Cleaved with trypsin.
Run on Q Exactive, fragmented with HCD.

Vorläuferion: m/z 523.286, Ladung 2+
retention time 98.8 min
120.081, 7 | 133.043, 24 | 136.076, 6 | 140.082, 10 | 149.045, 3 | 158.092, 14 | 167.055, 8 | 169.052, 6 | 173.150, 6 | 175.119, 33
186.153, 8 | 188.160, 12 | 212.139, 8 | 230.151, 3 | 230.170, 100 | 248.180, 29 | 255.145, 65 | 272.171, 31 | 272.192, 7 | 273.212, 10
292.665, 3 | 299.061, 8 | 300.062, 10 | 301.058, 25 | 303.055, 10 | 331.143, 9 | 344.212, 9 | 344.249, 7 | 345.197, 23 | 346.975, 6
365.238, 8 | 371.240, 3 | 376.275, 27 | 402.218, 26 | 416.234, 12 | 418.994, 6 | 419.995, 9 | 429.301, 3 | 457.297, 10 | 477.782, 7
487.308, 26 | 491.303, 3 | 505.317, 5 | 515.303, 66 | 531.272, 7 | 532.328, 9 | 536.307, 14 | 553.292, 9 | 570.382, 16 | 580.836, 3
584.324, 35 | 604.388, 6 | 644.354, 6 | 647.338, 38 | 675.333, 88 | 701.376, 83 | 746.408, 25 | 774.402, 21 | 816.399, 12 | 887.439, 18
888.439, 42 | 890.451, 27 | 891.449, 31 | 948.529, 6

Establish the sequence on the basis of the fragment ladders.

A precursor at m/z 523.286 with charge 2+ means a neutral mass of 1044.557 Da.

With water plus a proton (19.018) as the starting point, the y ladder from the C-terminus reads:
y1 175.119: +156.101 = R
y2 272.171: +97.052 = P
y3 371.240: +99.069 = V
y4 531.272: +160.032 = C(+57.02)
y5 644.354: +113.082 = L/I
y6 701.376: +57.022 = G
Last y ion to whole peptide (MH+): 344.19 = D with the terminal +229.16

The b ions, taken from the N-terminus, build up from a proton (1.007):
b1 345.197: +344.190 = D with the terminal +229.16
b2 402.218: +57.021 = G
b3 515.303: +113.085 = L/I
b4 675.333: +160.030 = C(+57.02)
b5 774.402: +99.069 = V
The last b ion falls 253.15 short of MH+ minus water, which corresponds to tentatively P + R, order unknown

Spectrum assigned to [TMT6plex]-DGLC[Carbamidomethyl]VPR (calc. 1044.559 Da). The mass differences alone cannot distinguish L from I.

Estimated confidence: confident
Matched peaks:
175.12 → y_1
272.17 → y_2
371.24 → y_3
531.27 → y_4
644.35 → y_5
701.38 → y_6
345.20 → b_1
402.22 → b_2
515.30 → b_3
675.33 → b_4
774.40 → b_5
158.09 → y_1-NH3
255.15 → y_2-NH3
487.31 → a_3
647.34 → a_4
746.41 → a_5
331.14 → internal GLC[Carbamidomethyl]
133.04 → C(cam) immonium
230.17 → whole tag